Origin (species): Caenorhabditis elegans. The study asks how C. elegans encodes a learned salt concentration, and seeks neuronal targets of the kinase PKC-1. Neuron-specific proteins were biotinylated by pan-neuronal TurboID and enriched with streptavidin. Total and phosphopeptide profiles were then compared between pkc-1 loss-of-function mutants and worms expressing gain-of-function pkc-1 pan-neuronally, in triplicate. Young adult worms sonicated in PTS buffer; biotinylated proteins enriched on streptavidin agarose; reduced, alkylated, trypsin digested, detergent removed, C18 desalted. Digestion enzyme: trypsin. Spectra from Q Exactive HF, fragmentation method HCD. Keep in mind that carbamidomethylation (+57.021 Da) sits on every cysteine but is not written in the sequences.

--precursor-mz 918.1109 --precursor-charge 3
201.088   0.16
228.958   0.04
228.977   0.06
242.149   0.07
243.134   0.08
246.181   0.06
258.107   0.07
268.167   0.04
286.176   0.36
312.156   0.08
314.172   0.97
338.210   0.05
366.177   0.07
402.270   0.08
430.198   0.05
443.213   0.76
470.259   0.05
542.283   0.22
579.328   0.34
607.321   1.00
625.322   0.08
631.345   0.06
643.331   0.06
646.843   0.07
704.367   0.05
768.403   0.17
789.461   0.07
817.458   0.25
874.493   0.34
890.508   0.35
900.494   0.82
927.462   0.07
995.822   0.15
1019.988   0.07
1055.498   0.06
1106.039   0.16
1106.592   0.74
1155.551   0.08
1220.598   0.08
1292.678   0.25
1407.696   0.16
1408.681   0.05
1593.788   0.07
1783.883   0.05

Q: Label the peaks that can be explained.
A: 246.181 (y2), 402.270 (y4), 631.345 (y6), 768.403 (y7), 1106.592 (y10), 1292.678 (y11), 646.843 (y11(2+)), 1407.696 (y12), 704.367 (y12(2+)), 1593.788 (y13), 1019.988 (y18(2+)), 1055.498 (y19(2+)), 1106.039 (y20(2+)), 1155.551 (y21(2+)), 201.088 (b2), 314.172 (b3), 443.213 (b4), 542.283 (b5), 643.331 (b6), 625.322 (b6-18), 286.176 (a3), 242.149 (internal LQ), 243.134 (internal IE), 258.107 (internal ADA)

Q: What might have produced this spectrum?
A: [Acetyl]-SAIEVTADAASTWDWPLQHNDGVVK
Posterior probability: 0.99